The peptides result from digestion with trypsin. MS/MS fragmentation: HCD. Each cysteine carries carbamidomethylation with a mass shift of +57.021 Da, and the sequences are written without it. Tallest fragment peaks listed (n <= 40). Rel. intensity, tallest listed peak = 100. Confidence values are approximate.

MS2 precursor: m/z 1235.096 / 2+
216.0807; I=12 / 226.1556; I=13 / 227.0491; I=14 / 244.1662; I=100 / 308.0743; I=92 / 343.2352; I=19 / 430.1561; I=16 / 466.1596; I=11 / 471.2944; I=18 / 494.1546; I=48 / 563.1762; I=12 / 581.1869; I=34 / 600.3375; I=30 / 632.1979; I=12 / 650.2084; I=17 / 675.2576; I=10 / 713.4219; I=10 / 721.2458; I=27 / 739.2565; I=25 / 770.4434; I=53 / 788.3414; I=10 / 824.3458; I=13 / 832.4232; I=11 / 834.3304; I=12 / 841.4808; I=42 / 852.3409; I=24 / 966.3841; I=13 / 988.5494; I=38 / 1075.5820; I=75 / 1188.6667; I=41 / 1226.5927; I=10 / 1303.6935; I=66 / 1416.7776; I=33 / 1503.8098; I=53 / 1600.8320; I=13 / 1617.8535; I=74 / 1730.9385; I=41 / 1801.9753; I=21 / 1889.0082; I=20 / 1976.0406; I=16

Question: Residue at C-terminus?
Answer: It is lysine (K).

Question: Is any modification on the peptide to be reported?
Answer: Yes, it is modified: oxidation on M2 and deamidation on N11.

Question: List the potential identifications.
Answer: CM(+15.99)WSSALNSLN(+0.98)LSFAGLEQVPK
Probability: 98%
Also possible: none

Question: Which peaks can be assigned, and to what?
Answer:
226.16: y2-H2O
244.17: y2
308.07: b2
343.24: y3
430.16: b3-CH4SO
466.16: a3
471.29: y4
494.15: b3
563.18: b4-H2O
581.19: b4
600.34: y5
650.21: b5-H2O
675.26: b6-CH4SO
713.42: y6
721.25: b6-H2O
739.26: b6
770.44: y7
788.34: b7-CH4SO
824.35: a7
834.33: b7-H2O
841.48: y8
852.34: b7
966.38: b8
988.55: y9
1075.58: y10
1188.67: y11
1226.59: prec-NH3++
1303.69: y12
1416.78: y13
1503.81: y14
1600.83: y15-NH3
1617.85: y15
1730.94: y16
1801.98: y17
1889.01: y18
1976.04: y19

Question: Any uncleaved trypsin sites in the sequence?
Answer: There are none.

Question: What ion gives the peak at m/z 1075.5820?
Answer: The identity of the m/z 1075.5820 peak is y10: the last 10 residues (SFAGLEQVPK), charge 1+.

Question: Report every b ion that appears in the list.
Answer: b2, b3, b4, b6, b7 and b8.

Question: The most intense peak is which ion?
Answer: m/z 244.1662 is y2: the last 2 residues (PK), charge 1+.